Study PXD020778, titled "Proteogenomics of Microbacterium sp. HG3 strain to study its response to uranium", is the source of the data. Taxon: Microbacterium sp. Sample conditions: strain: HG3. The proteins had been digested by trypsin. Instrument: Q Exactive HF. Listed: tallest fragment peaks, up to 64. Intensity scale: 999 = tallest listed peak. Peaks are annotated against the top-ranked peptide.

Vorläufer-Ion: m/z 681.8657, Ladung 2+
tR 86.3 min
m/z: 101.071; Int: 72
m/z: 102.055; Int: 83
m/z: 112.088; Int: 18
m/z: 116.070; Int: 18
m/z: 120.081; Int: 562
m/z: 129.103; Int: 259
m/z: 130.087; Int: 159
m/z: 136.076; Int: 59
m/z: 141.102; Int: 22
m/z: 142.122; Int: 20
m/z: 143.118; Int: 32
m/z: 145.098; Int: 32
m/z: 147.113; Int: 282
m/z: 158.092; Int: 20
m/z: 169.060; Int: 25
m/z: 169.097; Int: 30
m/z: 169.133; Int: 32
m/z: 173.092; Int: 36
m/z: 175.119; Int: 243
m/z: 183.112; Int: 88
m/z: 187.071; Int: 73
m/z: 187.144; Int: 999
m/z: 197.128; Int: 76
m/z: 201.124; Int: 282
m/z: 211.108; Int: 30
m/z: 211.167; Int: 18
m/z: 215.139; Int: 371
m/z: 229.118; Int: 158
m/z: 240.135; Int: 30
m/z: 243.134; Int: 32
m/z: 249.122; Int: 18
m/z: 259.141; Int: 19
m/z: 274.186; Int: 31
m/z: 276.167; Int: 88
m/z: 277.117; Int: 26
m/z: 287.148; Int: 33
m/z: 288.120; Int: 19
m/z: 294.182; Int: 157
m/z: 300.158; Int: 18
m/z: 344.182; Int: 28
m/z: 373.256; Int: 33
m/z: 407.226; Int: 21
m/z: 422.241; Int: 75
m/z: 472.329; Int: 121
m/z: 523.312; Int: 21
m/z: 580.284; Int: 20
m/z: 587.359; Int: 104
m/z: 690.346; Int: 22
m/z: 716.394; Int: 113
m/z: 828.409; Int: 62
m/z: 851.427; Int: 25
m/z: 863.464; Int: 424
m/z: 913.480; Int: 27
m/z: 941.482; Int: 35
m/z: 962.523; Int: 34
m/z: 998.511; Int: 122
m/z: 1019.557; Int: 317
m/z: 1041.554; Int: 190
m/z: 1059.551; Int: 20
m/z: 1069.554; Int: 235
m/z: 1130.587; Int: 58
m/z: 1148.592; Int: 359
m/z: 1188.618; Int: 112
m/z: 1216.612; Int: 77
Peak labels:
- 175.119: y1 +R
- 274.186: y2 +V
- 373.256: y3 +V
- 472.329: y4 +V
- 587.359: y5 +D
- 716.394: y6 +E
- 863.464: y7 +F
- 962.523: y8 +V
- 1019.557: y9 +G
- 1148.592: y10 +E
- 215.139: b2 +TL
- 344.182: b3 +E
- 1188.618: b11
- 158.092: y1-NH3
- 1130.587: y10-H2O
- 197.128: b2-H2O
- 187.144: a2
- 169.060: internal EG-H2O
- 187.071: internal EG
- 243.134: internal LE
- 249.122: internal FE-CO
- 277.117: internal FE
- 300.158: internal LEG
- 102.055: E immonium
- 112.088: R-NH3 immonium
- 120.081: F immonium
ID: TLEGVFEDVVVR
Confidence: secure
Mods: none
Formula: C61H99N15O20
Calculated mass: 1361.7191 Da
Bond coverage: 10 of 11
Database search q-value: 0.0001
Order not shown by the fragments: T1-L2